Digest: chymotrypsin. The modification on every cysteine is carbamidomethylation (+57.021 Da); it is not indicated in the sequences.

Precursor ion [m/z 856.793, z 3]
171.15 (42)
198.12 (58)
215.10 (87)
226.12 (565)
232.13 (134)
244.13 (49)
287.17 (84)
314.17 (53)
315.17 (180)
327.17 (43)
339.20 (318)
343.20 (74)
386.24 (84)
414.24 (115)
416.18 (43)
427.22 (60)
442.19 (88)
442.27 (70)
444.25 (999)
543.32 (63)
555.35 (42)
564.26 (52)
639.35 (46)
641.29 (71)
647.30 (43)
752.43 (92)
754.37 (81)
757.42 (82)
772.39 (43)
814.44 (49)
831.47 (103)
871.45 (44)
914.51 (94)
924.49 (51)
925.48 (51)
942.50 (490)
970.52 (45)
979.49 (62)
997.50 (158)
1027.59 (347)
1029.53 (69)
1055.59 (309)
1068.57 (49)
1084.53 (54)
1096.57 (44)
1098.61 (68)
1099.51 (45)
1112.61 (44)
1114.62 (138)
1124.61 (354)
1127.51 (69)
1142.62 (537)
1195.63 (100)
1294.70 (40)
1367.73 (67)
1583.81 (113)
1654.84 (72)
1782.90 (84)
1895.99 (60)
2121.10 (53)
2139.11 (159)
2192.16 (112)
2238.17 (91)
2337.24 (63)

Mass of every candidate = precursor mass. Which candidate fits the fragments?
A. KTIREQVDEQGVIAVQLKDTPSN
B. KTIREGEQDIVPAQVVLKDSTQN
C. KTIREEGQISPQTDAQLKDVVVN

C
Series b and y, matched ions: 1 for A, 3 for B and 14 for C.

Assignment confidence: very strong, 99%
Fragment ions: 215.10 = y2-NH3, 232.13 = y2, 314.17 = y3-NH3, 327.17 = int(PQT), 343.20 = int(KDV), 416.18 = int(QTDA), 442.19 = int(PQTD), 442.27 = int(KDVV), 641.29 = int(PQTDAQ), 757.42 = b6, 814.44 = b7, 914.51 = a8, 924.49 = b8-H2O, 925.48 = b8-NH3, 942.50 = b8, 1027.59 = a9, 1055.59 = b9, 1114.62 = a10, 1124.61 = b10-H2O, 1142.62 = b10, 1367.73 = b12, 1583.81 = b14, 1654.84 = b15, 1782.90 = b16, 1895.99 = b17, 2121.10 = b19-H2O, 2139.11 = b19, 2238.17 = b20, 2337.24 = b21